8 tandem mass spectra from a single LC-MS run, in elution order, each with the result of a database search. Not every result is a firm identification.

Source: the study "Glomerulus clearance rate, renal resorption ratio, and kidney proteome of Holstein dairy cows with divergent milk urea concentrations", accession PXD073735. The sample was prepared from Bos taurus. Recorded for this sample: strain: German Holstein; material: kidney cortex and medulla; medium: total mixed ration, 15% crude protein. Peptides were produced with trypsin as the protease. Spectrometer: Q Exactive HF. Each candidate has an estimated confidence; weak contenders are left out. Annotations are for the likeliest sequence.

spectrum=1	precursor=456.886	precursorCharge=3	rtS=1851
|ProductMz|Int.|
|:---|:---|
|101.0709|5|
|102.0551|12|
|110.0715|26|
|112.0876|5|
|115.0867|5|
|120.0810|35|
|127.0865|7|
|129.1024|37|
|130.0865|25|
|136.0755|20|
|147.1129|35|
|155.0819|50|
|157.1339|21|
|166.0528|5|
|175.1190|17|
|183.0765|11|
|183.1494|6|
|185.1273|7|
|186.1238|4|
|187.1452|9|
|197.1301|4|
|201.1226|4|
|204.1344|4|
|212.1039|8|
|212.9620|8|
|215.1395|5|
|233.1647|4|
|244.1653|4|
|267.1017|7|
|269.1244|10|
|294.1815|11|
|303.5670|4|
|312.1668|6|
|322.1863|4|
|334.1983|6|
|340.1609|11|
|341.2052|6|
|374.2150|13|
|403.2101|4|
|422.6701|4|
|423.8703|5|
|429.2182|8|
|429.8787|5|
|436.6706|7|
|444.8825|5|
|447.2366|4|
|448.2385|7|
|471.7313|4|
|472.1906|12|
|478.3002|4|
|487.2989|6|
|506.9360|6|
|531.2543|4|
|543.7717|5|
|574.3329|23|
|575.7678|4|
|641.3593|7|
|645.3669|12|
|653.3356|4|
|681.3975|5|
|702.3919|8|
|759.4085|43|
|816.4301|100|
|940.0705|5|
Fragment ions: 101.0709: a1, 102.0551: E immonium, 110.0715: H immonium, 120.0810: F immonium, 129.1024: y1-H2O, 130.0865: y1-NH3, 136.0755: Y immonium, 147.1129: y1, 183.0765: b2-NH3, 204.1344: y3 2+, 294.1815: y2, 436.6706: b7-H2O 2+, 472.1906: b8-H2O 2+, 478.3002: y4, 575.7678: y9-H2O 2+, 641.3593: y5
Candidates, best first:
1) QAEM(+15.99)NHYALFK isolated at M+1 (near certain)

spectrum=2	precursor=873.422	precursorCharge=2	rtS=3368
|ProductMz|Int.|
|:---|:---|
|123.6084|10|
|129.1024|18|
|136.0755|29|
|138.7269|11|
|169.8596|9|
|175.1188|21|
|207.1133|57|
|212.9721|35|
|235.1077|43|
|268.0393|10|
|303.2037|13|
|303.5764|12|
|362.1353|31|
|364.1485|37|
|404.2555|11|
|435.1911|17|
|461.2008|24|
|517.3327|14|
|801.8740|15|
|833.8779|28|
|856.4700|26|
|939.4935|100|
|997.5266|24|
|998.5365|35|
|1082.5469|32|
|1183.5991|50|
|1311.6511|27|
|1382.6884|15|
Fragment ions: 136.0755: Y immonium, 175.1188: y1, 207.1133: a2, 235.1077: b2, 364.1485: b3, 435.1911: b4, 939.4935: y7, 1082.5469: y8, 1183.5991: y9, 1311.6511: y10, 1382.6884: y11
Candidates, best first:
1) AYEAQTE(+14.02)PVLEYYR (very likely)

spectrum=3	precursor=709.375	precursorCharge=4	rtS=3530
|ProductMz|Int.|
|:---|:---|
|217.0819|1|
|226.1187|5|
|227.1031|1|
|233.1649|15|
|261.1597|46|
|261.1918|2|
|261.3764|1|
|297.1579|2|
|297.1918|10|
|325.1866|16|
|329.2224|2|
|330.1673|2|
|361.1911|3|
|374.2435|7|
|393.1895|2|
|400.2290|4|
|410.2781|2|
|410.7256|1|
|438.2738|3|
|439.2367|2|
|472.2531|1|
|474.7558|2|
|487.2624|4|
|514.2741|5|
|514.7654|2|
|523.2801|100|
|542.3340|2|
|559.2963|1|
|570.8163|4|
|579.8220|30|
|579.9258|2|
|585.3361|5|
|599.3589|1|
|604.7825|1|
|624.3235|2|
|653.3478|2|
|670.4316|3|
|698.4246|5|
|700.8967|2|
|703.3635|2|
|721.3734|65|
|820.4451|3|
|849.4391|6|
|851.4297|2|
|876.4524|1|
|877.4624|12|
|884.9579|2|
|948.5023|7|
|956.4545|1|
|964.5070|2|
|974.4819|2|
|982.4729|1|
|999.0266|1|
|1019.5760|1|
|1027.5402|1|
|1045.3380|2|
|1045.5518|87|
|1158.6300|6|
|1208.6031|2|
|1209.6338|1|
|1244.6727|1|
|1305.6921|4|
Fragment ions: no ion series assigned
Candidates, best first: unidentified

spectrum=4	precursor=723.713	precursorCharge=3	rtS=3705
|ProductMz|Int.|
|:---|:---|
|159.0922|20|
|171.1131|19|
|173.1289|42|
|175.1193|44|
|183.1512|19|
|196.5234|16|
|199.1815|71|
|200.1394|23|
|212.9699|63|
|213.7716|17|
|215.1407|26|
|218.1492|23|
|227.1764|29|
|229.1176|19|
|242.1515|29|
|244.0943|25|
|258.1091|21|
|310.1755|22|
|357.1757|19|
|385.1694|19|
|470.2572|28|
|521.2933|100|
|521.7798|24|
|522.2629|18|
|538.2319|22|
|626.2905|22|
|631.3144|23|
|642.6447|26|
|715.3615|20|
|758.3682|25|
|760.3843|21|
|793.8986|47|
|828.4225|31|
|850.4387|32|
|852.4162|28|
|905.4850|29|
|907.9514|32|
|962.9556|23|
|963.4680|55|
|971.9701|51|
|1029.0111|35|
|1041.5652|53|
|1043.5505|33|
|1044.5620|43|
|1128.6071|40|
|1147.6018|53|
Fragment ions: 199.1815: a2, 200.1394: y2-H2O, 218.1492: y2, 227.1764: b2, 357.1757: LQD internal, 470.2572: b4, 758.3682: y14 2+, 793.8986: y15 2+, 850.4387: y16 2+, 907.9514: y17 2+, 962.9556: y18-H2O 2+, 963.4680: y18-NH3 2+, 971.9701: y18 2+, 1147.6018: y10
Candidates, best first:
1) ILQDIASGSHPFSQ(+0.98)VLQEAK (toss-up)
2) ILQDIASGSHPFSQVLQ(+0.98)EAK (long shot)
The doubt is over which residue is modified.

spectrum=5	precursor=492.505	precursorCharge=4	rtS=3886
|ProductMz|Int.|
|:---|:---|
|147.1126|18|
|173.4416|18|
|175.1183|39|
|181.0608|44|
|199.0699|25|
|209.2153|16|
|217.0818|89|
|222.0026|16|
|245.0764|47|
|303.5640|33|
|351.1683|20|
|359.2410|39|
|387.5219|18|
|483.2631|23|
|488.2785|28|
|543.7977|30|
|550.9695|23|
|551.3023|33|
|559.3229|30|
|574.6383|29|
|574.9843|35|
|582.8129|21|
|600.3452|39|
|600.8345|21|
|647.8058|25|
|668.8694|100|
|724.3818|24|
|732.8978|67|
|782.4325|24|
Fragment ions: 175.1183: y1, 217.0818: a2, 245.0764: b2, 359.2410: y3, 488.2785: y4, 543.7977: y9 2+, 550.9695: y14 3+, 551.3023: y14 3+ isotope, 559.3229: y5, 574.6383: y15 3+, 600.3452: y10 2+, 647.8058: b11 2+, 668.8694: y11 2+, 724.3818: y12-NH3 2+, 732.8978: y12 2+, 782.4325: y13 2+
Candidates, best first:
1) DEASVQHIREELAELAR isolated at M+1 (near certain)

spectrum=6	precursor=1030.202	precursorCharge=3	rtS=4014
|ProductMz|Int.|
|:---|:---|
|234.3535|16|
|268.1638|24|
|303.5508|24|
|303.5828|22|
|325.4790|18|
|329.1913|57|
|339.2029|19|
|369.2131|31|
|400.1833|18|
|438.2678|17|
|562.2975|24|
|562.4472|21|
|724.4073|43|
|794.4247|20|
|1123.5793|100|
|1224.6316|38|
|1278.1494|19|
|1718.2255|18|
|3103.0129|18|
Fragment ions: 268.1638: b3, 329.1913: y3, 339.2029: b4, 369.2131: PAVT internal, 400.1833: PSSQ internal, 438.2678: b5, 562.2975: y12 2+, 724.4073: y8, 1123.5793: y12, 1224.6316: y13
Candidates, best first:
1) AVPAVTPASPGDGGGFQQLLTPSSQPAAGVPGR isolated at M+1 (toss-up)

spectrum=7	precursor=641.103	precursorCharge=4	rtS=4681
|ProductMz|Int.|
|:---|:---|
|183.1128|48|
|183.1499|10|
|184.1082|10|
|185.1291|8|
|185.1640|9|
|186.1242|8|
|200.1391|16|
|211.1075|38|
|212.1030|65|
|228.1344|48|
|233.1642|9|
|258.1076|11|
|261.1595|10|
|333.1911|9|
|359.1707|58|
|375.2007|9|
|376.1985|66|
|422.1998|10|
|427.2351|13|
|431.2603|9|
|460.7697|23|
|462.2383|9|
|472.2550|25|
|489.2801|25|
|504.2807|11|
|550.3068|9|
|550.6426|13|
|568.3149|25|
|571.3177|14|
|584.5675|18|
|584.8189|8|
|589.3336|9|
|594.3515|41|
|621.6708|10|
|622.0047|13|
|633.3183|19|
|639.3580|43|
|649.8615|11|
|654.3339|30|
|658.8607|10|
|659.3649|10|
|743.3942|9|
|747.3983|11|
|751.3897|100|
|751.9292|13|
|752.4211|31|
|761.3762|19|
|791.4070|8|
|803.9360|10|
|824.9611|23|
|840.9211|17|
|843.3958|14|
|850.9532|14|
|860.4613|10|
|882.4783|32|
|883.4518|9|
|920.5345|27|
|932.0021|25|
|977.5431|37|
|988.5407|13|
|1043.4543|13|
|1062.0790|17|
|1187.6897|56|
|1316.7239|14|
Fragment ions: 184.1082: NP-CO internal, 185.1291: AL internal, 186.1242: GK internal, 200.1391: a2, 211.1075: b2-NH3, 212.1030: NP internal, 228.1344: b2, 233.1642: FL-CO internal, 261.1595: FL internal, 333.1911: FGK internal, 359.1707: PNF internal, 375.2007: NFL internal, 422.1998: b4-NH3, 431.2603: y3, 460.7697: y8 2+, 472.2550: PNFL internal, 489.2801: y9 2+, 550.3068: y15 3+, 550.6426: y15 3+ isotope, 568.3149: y4, 571.3177: PNFLV internal, 594.3515: y11 2+, 621.6708: y17 3+, 622.0047: y17 3+ isotope, 639.3580: y5, 649.8615: y12-H2O 2+, 658.8607: y12 2+, 659.3649: y18 3+, 824.9611: y15 2+, 882.4783: y16 2+, 920.5345: y8, 932.0021: y17 2+, 977.5431: y9, 988.5407: y18 2+, 1062.0790: y19 2+, 1187.6897: y11, 1316.7239: y12
Candidates, best first:
1) LNPNFLVDFGKEPLGPALAHE(+14.02)LR (very likely)

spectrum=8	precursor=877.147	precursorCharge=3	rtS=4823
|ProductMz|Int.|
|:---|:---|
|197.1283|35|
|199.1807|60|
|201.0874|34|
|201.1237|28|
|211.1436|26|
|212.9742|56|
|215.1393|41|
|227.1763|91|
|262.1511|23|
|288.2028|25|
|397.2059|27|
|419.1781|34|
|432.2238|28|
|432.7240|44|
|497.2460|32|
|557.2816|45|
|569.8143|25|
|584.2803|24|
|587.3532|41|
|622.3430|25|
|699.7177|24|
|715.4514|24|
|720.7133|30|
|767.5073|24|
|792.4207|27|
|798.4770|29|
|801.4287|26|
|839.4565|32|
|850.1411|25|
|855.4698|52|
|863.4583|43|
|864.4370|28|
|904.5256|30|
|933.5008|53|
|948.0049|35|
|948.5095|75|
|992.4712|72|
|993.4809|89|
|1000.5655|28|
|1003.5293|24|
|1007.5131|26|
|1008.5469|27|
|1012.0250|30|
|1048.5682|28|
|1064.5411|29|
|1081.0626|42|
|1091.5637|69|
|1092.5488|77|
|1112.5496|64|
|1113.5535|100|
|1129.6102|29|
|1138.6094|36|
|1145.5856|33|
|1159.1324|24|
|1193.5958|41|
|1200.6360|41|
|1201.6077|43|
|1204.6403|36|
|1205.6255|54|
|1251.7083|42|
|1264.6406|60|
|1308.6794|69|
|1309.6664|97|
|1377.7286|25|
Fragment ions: 199.1807: a2, 227.1763: b2, 569.8143: b10 2+, 587.3532: y5, 715.4514: y6, 798.4770: y7-CH4SO, 839.4565: b15-H2O 2+, 904.5256: b8, 933.5008: y8, 948.0049: y17 2+, 948.5095: b17-H2O 2+, 1003.5293: y18-NH3 2+, 1012.0250: y18 2+, 1064.5411: y9, 1138.6094: b10, 1193.5958: y10, 1200.6360: y11-CH4SO, 1251.7083: b11, 1264.6406: y11, 1377.7286: y12
Candidates, best first:
1) LLIEHQGISFLLAEMAM(+15.99)KVELAR isolated at M+1 (very likely)
2) LLIEHQGISFLLAEM(+15.99)AMKVELAR isolated at M+1 (long shot)
The doubt is over which residue is modified.